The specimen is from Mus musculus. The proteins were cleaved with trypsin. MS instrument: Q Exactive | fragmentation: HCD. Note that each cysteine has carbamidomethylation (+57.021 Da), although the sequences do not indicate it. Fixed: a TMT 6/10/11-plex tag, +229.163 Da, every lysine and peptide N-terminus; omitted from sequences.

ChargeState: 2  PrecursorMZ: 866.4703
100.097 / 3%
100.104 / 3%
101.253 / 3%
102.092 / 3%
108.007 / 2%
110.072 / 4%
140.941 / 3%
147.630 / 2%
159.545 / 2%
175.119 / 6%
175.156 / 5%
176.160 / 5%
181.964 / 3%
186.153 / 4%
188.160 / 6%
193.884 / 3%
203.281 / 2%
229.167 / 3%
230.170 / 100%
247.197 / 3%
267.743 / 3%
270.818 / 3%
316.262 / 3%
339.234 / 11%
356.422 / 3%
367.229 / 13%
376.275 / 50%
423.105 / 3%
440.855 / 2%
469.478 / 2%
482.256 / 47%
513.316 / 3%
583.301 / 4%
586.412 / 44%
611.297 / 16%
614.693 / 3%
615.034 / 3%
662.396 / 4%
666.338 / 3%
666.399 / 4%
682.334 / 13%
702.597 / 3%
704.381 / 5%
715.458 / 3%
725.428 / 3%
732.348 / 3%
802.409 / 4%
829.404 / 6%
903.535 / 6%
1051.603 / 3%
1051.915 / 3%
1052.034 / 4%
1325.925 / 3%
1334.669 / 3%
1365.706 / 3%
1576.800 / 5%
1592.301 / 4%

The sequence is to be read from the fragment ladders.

Since the precursor at m/z 866.4703 has charge 2+, its neutral mass is 1730.926 Da.

We read the y series from the C-terminus, starting from water plus a proton (19.018):
y1 376.275: +357.257 = K(+229.16)
y3 586.412: +210.137 = a mass that would fit L/I + P
y4 715.458: +129.046 = E
y6 903.535: +188.077 = a mass that would fit G + M, or S + T
y ion 1365.706: +462.171 = a gap (residues unknown)
From the last y ion to the intact peptide (MH+): 366.23 = H with the terminal +229.16

b ladder as read from the N-terminus, with a proton (1.007) as the base:
b1 367.229: +366.222 = H with the terminal +229.16
b2 482.256: +115.027 = D
b3 611.297: +129.041 = E
b4 682.334: +71.037 = A
b5 829.404: +147.070 = F

Together the steps give HDEAF{188.077}E{210.137}K, with each open stretch written as its mass.

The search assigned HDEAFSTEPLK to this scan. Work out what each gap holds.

188.077 = ST (calculated 188.080)
210.137 = PL (calculated 210.137)
Total: 1730.924 Da calculated, 1730.926 Da from the precursor.

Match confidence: near certain
Matched peaks:
  230.170 tag ion
  376.275 y1
  482.256 b2
  586.412 y3
  611.297 b3
  367.229 b1
  682.334 b4
  339.234 a1
  829.404 b5
  903.535 y6
  110.072 H immonium
  583.301 a3
  1365.706 y10
  715.458 y4